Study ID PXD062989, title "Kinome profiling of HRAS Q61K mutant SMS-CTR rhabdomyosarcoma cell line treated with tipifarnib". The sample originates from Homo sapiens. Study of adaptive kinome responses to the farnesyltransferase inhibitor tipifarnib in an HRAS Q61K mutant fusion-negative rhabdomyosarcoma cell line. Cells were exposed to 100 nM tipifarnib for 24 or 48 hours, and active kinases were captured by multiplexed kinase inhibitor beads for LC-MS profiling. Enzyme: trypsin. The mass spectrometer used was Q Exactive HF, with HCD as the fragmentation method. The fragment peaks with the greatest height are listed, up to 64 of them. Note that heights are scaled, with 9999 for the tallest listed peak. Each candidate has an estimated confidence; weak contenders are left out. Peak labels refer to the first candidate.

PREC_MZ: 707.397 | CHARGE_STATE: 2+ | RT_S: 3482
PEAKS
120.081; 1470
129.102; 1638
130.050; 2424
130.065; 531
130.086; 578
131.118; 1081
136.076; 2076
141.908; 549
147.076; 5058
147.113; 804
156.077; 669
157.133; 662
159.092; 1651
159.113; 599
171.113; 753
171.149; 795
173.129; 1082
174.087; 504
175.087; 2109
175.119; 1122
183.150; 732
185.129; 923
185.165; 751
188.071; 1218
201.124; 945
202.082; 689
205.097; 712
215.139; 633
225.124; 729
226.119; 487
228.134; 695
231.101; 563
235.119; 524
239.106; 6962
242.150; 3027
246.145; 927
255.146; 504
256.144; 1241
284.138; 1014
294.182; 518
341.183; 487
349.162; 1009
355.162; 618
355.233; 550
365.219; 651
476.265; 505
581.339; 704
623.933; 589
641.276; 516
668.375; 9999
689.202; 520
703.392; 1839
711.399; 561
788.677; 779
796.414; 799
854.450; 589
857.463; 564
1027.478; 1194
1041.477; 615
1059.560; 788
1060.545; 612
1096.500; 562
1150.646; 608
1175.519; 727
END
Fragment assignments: 130.05 y1-NH3 | 147.08 y1 | 225.12 b2-NH3 | 228.13 y2-H2O | 242.15 b2 | 246.15 y2 | 349.16 int PHN | 355.23 b3 | 365.22 int PGPI | 476.27 int QLPH | 703.39 b6 | 711.40 y7 | 857.46 b8 | 1059.56 y10 | 1150.65 b11-H2O
Best candidate: IQLPHNPGPITVQ
Estimated confidence: very strong
Next best: nothing close
Chemical formula: C64H104N18O18
Calculated monoisotopic mass: 1412.7776 Da
Matched intensity: 26%
Backbone bonds with an ion: 6 of 12
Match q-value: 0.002
Protein: Importin-8 (IPO8, O15397)
Position in protein: 804-816
Stretches of unproven order: I1-Q2, P4-N6, P7-G8, P9-T11